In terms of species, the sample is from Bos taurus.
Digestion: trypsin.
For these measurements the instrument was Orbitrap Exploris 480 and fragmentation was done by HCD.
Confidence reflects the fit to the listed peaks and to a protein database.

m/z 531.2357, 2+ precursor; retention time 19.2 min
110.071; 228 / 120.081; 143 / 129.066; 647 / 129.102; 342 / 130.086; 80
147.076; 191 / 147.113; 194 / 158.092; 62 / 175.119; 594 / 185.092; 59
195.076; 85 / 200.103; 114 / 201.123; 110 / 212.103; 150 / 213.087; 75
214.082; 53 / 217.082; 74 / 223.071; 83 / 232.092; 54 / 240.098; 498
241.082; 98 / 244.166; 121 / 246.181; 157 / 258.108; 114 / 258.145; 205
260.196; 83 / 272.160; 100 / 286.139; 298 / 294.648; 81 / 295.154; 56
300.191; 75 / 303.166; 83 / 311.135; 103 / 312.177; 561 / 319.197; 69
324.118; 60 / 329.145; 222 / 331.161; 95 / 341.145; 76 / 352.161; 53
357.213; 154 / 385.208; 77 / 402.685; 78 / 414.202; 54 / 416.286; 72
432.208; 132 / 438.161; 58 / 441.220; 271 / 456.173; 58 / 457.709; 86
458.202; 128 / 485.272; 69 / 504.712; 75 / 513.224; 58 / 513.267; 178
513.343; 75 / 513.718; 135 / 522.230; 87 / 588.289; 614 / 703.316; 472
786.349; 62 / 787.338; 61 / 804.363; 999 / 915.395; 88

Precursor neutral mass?
1060.457 Da, found by subtracting 1.00728 from the m/z and multiplying the difference by 2.

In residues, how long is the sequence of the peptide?
8 amino acid residues.

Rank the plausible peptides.
EQTDFEHR
Reliability: near certain, 99%
Competing matches: nothing close

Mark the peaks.
  110.071 Imm-H
  120.081 Imm-F
  158.092 y1-NH3
  175.119 y1
  217.082 int. TD
  240.098 b2-H2O
  241.082 b2-NH3
  258.108 b2
  294.648 y4^2+
  295.154 y2-NH3
  312.177 y2
  331.161 a3
  341.145 b3-H2O
  352.161 y5^2+
  402.685 y6^2+
  441.220 y3
  456.173 b4-H2O
  457.709 y7-H2O^2+
  458.202 y7-NH3^2+
  522.230 prec-H2O^2+
  588.289 y4
  703.316 y5
  786.349 y6-H2O
  787.338 y6-NH3
  804.363 y6
  915.395 y7-NH3